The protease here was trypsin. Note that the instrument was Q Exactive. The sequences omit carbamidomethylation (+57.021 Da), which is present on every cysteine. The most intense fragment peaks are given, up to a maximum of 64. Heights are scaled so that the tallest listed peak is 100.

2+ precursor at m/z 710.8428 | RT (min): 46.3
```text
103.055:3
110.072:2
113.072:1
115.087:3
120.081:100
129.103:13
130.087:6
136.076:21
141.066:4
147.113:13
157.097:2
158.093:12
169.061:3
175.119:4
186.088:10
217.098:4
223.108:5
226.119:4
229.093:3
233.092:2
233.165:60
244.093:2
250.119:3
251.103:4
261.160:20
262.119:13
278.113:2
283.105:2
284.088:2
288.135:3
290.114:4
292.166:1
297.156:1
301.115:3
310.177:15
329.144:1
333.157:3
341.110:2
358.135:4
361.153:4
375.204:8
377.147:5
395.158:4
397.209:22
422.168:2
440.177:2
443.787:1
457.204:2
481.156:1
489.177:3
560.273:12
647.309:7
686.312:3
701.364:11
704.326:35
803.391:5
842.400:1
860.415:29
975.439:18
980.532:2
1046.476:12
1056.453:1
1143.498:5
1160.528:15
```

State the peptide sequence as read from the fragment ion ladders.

Since the precursor at m/z 710.8428 has charge 2+, its neutral mass is 1419.671 Da.

y-ion ladder, read starting at the C-terminus, from H2O plus a proton (19.018):
y1 147.113: +128.095 = K
y2 310.177: +163.064 = Y
y3 397.209: +87.032 = S
y4 560.273: +163.064 = Y
y5 647.309: +87.036 = S
y6 704.326: +57.017 = G
y7 803.391: +99.065 = V
y8 860.415: +57.024 = G
y9 975.439: +115.024 = D
y10 1046.476: +71.037 = A
y11 1160.528: +114.052 = N
The whole peptide (MH+) lies 260.15 above the last y ion, matching tentatively F + L/I, order unknown

From the N-terminus, the b series, with one proton (1.007) as its origin:
b2 261.160: +260.153 = tentatively F + L/I, order unknown
b3 375.204: +114.044 = N

These steps get as far as {260.153}NADGVGSYSYK, leaving the gaps open.

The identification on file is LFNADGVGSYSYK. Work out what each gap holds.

260.153 Da is LF, whose residues add up to 260.152.
Whole peptide: calculated 1419.667 Da, measured 1419.671.

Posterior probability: 99%
Peak labels:
- y1, 147.113
- y2, 310.177
- y3, 397.209
- y4, 560.273
- y5, 647.309
- y6, 704.326
- y7, 803.391
- y8, 860.415
- y9, 975.439
- y10, 1046.476
- y11, 1160.528
- b2, 261.160
- b3, 375.204
- y1-H2O, 129.103
- y1-NH3, 130.087
- y2-H2O, 292.166
- y6-H2O, 686.312
- y8-H2O, 842.400
- y11-NH3, 1143.498
- a2, 233.165
- internal GV, 157.097
- internal NA-CO, 158.093
- internal NA, 186.088
- internal SY-CO, 223.108
- internal SY-H2O, 233.092
- internal ADG, 244.093
- internal SY, 251.103
- internal FN, 262.119
- internal NAD, 301.115
- internal DGVG, 329.144
- internal FNA, 333.157
- internal NADG, 358.135
- internal GSYS, 395.158
- imm(F), 120.081
- imm(Y), 136.076